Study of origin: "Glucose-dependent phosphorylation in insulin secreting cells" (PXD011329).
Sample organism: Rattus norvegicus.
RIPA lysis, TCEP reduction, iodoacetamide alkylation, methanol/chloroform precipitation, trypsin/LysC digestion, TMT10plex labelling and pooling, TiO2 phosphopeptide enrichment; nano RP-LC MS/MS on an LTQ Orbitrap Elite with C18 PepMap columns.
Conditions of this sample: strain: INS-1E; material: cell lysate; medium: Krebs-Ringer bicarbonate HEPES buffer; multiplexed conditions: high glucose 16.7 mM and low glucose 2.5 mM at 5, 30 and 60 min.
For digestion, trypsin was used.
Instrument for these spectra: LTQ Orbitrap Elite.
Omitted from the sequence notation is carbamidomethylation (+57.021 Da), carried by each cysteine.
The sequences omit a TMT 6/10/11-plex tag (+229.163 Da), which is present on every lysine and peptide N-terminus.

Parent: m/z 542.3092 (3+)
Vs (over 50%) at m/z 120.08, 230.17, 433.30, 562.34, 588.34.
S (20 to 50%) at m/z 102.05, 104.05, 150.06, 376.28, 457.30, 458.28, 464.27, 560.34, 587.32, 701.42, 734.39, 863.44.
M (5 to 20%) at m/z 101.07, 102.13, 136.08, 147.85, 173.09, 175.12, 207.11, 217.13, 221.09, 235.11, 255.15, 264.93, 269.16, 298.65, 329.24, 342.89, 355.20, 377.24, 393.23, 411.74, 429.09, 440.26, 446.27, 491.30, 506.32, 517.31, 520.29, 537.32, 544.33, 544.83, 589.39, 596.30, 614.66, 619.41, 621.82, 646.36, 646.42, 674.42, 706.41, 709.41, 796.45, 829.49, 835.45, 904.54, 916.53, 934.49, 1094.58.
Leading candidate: VAGMLQSFEGK
Probability correct: 0.99
PTMs: only the fixed ones; Chemical formula: C67[13C]8H123N15[15N]2O20S; Explained intensity: 53%; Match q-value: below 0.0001; From protein: NADH-ubiquinone oxidoreductase 75 kDa subunit, mitochondrial (Ndufs1, Q66HF1); Residues: 326-336; Observed mass: 1623.906 Da; Order not fixed by the main ion series: A2-G3
Matched peaks:
* 101.07 = imm(Q)
* 102.05 = imm(E)
* 104.05 = imm(M)
* 120.08 = imm(F)
* 207.11 = internal SF-CO
* 230.17 = whole tag
* 235.11 = internal SF
* 329.24 = b1
* 376.28 = y1
* 433.30 = y2
* 457.30 = b3
* 544.33 = y3-H2O
* 560.34 = a4
* 562.34 = y3
* 588.34 = b4
* 701.42 = b5
* 709.41 = y4
* 796.45 = y5
* 829.49 = b6